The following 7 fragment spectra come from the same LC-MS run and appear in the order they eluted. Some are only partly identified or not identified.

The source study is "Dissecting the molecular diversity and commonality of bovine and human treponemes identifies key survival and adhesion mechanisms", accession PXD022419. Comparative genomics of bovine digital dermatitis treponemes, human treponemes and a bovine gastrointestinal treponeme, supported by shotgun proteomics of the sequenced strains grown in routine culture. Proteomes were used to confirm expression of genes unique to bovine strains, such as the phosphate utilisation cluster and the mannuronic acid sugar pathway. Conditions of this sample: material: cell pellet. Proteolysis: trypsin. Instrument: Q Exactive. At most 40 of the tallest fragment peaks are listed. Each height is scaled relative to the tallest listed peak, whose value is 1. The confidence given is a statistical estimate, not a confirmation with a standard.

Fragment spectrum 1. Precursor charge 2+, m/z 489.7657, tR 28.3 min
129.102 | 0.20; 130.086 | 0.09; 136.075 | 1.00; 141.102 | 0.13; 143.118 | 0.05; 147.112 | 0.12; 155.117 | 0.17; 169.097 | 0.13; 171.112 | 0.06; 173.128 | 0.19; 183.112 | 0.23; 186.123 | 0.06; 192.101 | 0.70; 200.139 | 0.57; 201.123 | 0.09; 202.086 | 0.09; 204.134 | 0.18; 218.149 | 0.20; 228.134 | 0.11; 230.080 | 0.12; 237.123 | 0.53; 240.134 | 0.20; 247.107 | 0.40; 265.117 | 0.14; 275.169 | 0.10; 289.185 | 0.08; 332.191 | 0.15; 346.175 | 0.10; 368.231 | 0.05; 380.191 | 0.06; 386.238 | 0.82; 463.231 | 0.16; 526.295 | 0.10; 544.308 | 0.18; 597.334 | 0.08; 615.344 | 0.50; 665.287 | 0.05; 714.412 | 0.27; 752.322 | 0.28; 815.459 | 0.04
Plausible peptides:
1. YTVAGTPAAK, 99%
Calculated mass: 977.5182 Da | Precursor mass error: -1.4 ppm | Bond coverage: 8 of 9
Fragment ions: {"136.075": "imm Y", "386.238": "y4+", "200.139": "y2-H2O+", "237.123": "a2+", "615.344": "y7+", "247.107": "b2-H2O+", "714.412": "y8+", "129.102": "y1-H2O+", "240.134": "internal-PAA", "218.149": "y2+", "544.308": "y6+", "265.117": "b2+", "169.097": "internal-PA", "141.102": "internal-PA-CO", "147.112": "y1+", "346.175": "b3-H2O+", "526.295": "y6-H2O+", "130.086": "y1-NH3+", "201.123": "y2-NH3+", "289.185": "y3+", "597.334": "y7-H2O+", "171.112": "internal-VA", "368.231": "y4-H2O+", "143.118": "internal-VA-CO", "815.459": "y9+"}
Likely interfering peptide: NLSSDMGAGK (2+, m/z 490.23): y2+ 204.134, b2+ 228.134, y3+ 275.169, y4+ 332.191, y5+ 463.231, y7+ 665.287, y8+ 752.322

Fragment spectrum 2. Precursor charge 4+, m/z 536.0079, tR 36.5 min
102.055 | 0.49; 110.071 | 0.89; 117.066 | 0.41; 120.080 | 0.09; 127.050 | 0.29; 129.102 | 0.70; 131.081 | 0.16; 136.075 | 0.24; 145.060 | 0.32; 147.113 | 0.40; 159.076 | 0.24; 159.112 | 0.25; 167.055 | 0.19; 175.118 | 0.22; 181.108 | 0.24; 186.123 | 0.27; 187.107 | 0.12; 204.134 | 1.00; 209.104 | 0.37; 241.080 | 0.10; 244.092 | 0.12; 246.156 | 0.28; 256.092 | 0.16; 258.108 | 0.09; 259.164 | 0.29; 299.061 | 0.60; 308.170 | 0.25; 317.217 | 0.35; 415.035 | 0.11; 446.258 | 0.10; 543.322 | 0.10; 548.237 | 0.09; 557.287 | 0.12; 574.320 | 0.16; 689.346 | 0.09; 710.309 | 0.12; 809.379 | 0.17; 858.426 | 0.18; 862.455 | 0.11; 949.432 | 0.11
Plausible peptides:
1. GSEEVAHVASVSANNDQEIGK, 90%
Calculated mass: 2140.0033 Da | Precursor mass error: -0.4 ppm | Bond coverage: 9 of 20
Fragment ions: {"204.134": "y2+", "110.071": "imm H", "129.102": "y1-H2O+", "102.055": "imm E", "117.066": "a2+", "147.113": "y1+", "209.104": "internal-AH", "317.217": "y3+", "145.060": "b2+", "127.050": "b2-H2O+", "186.123": "y2-H2O+", "308.170": "internal-VAH", "159.112": "y3++", "181.108": "internal-AH-CO", "159.076": "internal-AS", "809.379": "b8+", "256.092": "b3-H2O+", "574.320": "y5+", "131.081": "internal-AS-CO", "557.287": "y5-NH3+", "710.309": "b7+", "187.107": "y2-NH3+", "244.092": "internal-DQ", "949.432": "b10-H2O+", "446.258": "y4+", "689.346": "y6+", "258.108": "internal-QE"}

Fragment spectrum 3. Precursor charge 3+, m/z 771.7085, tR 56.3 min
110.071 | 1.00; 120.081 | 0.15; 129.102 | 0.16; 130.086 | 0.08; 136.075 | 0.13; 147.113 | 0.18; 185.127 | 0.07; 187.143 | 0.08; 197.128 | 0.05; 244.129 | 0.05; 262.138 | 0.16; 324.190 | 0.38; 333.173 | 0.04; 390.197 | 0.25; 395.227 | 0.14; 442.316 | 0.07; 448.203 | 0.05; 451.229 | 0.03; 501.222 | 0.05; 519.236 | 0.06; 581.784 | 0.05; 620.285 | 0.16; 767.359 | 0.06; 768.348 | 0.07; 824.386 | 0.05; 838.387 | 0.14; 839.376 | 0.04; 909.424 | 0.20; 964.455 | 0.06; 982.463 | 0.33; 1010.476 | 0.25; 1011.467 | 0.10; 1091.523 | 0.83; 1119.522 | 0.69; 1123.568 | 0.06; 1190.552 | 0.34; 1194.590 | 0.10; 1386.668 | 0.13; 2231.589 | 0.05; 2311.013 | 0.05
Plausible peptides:
1. [-17.0265]-QIVAYHETGHAITAAFTEGADK, 99%
Calculated mass: 2312.1073 Da | Precursor mass error: -1.6 ppm | Bond coverage: 16 of 21
Fragment ions: {"110.071": "imm H", "1091.523": "a10+", "1119.522": "b10+", "324.190": "b3+", "1190.552": "b11+", "982.463": "b9+", "1010.476": "y10+", "390.197": "y4+", "909.424": "y9+", "147.113": "y1+", "129.102": "y1-H2O+", "620.285": "y6+", "262.138": "y2+", "120.081": "imm F", "838.387": "y8+", "395.227": "b4+", "1386.668": "b13-H2O+", "136.075": "imm Y", "1194.590": "y12+", "130.086": "y1-NH3+", "185.127": "internal-AI", "767.359": "y7+", "964.455": "b9-H2O+", "519.236": "y5+", "1123.568": "y11+", "501.222": "y5-H2O+", "824.386": "b7+", "244.129": "y2-H2O+", "197.128": "a2+", "333.173": "y3+"}

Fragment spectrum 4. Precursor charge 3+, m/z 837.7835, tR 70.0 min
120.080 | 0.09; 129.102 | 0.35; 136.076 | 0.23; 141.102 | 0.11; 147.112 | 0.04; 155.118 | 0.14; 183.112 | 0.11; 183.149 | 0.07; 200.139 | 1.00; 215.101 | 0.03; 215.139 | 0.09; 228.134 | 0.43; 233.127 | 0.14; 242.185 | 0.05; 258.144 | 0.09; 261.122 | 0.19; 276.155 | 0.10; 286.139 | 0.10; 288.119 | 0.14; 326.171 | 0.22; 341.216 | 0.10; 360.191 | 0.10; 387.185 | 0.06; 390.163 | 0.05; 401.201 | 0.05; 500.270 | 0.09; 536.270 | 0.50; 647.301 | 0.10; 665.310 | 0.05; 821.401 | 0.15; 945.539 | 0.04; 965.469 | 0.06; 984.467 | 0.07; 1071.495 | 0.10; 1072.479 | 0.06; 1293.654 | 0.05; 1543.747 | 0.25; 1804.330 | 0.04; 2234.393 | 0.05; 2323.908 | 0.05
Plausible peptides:
1. NILTADVLKPYVISYGVEPYEK, 90%
Calculated mass: 2510.3308 Da | Precursor mass error: -0.9 ppm | Bond coverage: 10 of 21
Fragment ions: {"200.139": "a2+", "536.270": "y4+", "228.134": "b2+", "129.102": "y1-H2O+", "1543.747": "y13+", "136.076": "imm Y", "326.171": "internal-VEP", "261.122": "internal-PY", "821.401": "y7+", "288.119": "internal-TAD", "233.127": "internal-PY-CO", "647.301": "y5-H2O+", "1071.495": "y9+", "360.191": "internal-PYV", "276.155": "y2+", "286.139": "internal-ADV", "341.216": "b3+", "258.144": "y2-H2O+", "215.139": "internal-LT", "984.467": "y8+", "387.185": "internal-TADV", "390.163": "internal-EPY", "401.201": "internal-LTAD", "665.310": "y5+", "242.185": "internal-LK", "147.112": "y1+", "215.101": "internal-DV"}

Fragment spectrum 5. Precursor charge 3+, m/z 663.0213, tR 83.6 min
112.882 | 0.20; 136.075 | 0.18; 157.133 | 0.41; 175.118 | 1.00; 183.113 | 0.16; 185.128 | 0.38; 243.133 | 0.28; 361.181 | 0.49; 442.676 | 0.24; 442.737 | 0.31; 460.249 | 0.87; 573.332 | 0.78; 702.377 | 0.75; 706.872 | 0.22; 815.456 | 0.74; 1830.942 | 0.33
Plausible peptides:
1. LADPSYINNALLELVADR, 90%
Calculated mass: 1986.0422 Da | Precursor mass error: -0.1 ppm | Bond coverage: 7 of 17
Fragment ions: {"175.118": "y1+", "460.249": "y4+", "573.332": "y5+", "702.377": "y6+", "815.456": "y7+", "361.181": "y3+", "157.133": "a2+", "185.128": "b2+", "243.133": "internal-LE", "136.075": "imm Y"}

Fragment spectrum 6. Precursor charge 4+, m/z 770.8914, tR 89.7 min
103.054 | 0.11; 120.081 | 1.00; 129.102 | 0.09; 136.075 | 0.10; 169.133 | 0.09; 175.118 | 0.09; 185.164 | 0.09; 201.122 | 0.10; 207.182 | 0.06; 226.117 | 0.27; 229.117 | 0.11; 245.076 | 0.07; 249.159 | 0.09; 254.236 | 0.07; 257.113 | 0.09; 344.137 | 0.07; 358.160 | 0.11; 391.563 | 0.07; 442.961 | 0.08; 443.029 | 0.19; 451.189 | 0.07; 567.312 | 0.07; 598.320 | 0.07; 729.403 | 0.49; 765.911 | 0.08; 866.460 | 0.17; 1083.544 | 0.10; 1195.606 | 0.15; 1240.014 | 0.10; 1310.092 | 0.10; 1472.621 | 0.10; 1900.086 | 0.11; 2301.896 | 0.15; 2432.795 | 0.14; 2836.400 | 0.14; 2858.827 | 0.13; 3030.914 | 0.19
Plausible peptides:
1. IMVEQEDAPVFAVLDEVISEHPVMLNR, 60%
Fragment ions: {"120.081": "imm F", "729.403": "y6+", "866.460": "y7+", "2836.400": "y25+", "358.160": "internal-LDE", "175.118": "y1+", "451.189": "internal-SEHP"}

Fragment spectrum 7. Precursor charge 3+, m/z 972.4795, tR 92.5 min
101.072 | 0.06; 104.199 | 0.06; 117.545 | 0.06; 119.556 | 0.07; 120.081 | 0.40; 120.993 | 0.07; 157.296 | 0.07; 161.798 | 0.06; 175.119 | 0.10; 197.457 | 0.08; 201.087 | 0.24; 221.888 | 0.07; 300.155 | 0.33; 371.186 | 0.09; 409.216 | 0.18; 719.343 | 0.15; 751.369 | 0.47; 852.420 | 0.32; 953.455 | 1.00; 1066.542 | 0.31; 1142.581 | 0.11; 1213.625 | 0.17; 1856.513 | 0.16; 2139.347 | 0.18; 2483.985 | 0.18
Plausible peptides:
1. EAVLQEFQELMAAQNFITTGGIDYAR, 90%
Calculated mass: 2914.4171 Da | Precursor mass error: -0.2 ppm | Bond coverage: 9 of 25
Fragment ions: {"953.455": "y9+", "751.369": "y7+", "120.081": "imm F", "300.155": "b3+", "852.420": "y8+", "1066.542": "y10+", "201.087": "b2+", "409.216": "y3+", "1213.625": "y11+", "175.119": "y1+", "101.072": "imm Q"}